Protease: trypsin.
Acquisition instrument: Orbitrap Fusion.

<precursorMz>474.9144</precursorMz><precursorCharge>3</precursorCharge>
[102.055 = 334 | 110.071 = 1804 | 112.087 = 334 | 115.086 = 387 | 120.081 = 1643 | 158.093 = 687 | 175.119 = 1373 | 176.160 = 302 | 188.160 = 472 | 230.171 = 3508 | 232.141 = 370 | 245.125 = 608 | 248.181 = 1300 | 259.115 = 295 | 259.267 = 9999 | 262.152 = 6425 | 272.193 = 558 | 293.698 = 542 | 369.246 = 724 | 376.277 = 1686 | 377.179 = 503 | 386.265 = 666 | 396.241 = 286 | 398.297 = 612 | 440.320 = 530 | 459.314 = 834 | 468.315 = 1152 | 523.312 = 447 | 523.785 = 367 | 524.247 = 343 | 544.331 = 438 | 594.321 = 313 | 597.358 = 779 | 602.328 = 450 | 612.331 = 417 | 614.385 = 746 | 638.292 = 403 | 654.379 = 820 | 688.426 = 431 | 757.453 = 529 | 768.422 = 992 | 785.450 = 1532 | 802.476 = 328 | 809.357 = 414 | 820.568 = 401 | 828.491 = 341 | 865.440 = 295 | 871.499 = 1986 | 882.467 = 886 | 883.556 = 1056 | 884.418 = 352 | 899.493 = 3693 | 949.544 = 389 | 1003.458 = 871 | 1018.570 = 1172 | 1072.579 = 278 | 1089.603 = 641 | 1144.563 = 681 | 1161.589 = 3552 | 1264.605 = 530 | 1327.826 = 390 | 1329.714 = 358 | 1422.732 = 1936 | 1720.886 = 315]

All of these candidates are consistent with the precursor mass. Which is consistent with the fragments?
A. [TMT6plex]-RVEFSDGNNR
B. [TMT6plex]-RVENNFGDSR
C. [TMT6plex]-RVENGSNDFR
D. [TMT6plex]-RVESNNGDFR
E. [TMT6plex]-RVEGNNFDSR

(E)
b and y ions that find a matching peak: 4 for A, 8 for B, 6 for C, 4 for D and 11 for E.

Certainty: 0.99
Annotation:
102.055  imm(E)
112.087  imm(R-NH3)
120.081  imm(F)
158.093  y1-NH3+
175.119  y1+
230.171  tag ion
245.125  y2-NH3+
262.152  y2+
377.179  y3+
468.315  b2-NH3+
523.785  b7++
524.247  y4+
597.358  b3-NH3+
614.385  b3+
638.292  y5+
654.379  b4-NH3+
757.453  a5+
768.422  b5-NH3+
785.450  b5+
809.357  y7+
871.499  a6+
882.467  b6-NH3+
899.493  b6+
1144.563  b8-NH3+
1161.589  b8+
1422.732  precursor+